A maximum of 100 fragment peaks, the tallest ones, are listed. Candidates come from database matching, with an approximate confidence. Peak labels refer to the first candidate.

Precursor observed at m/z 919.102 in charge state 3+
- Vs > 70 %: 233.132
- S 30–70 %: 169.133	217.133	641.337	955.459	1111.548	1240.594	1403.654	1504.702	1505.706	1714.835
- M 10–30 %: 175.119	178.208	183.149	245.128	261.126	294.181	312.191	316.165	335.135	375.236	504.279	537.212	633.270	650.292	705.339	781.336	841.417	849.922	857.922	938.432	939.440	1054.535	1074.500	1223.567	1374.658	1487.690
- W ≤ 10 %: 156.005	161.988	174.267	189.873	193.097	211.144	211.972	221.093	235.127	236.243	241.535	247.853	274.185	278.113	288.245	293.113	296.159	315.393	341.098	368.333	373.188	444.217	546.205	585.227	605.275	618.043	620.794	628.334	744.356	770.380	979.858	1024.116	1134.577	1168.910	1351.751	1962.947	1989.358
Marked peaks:
* 175.119 = y1 +R
* 274.185 = y2 +V
* 375.236 = y3 +T
* 504.279 = y4 +E
* 641.337 = y5 +H
* 770.380 = y6 +E
* 841.417 = y7 +A
* 955.459 = y8 +N
* 1054.535 = y9 +V
* 1111.548 = y10 +G
* 1240.594 = y11 +E
* 620.794 = y11 2+
* 1403.654 = y12 +Y
* 1504.702 = y13 +T
* 1714.835 = y15 +PI
* 857.922 = y15 2+
* 261.126 = b2 +M[+15.9949]L
* 938.432 = y8-NH3
* 1223.567 = y11-NH3
* 1487.690 = y13-NH3
* 294.181 = b3-CH4SO
* 1074.500 = b10-CH4SO
* 233.132 = a2
* 183.149 = LP-CO internal
* 193.097 = GY-CO internal
* 211.144 = LP internal
* 217.133 = PF-CO internal
* 221.093 = GY internal
* 245.128 = PF internal
* 278.113 = YN internal
* 293.113 = YE internal
* 312.191 = PIT internal
* 316.165 = PFA internal
* 335.135 = GYN internal
* 373.188 = PFAG internal
* 650.292 = PFAGYN internal
* 1505.706 = y13 isotope
Peptide matches:
1. M[+15.9949]LPFAGYNMPITYEGVNAEHETVR (prob. 0.75)
2. MLPFAGYNM[+15.9949]PITYEGVNAEHETVR (prob. 0.25)
The fragments leave the site open.
From protein: Aminomethyltransferase (gcvT, A5FGS9); Organism: Flavobacterium johnsoniae; Precursor neutral mass: 2754.284 Da

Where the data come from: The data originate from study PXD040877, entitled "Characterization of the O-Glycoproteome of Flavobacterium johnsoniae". The analysed material came from Flavobacterium johnsoniae UW101. Recorded for this sample: strain: UW101; extract: SDS-PAGE gel bands, trypsin digest. Digestion was done with trypsin. These spectra were measured on Orbitrap Fusion Lumos.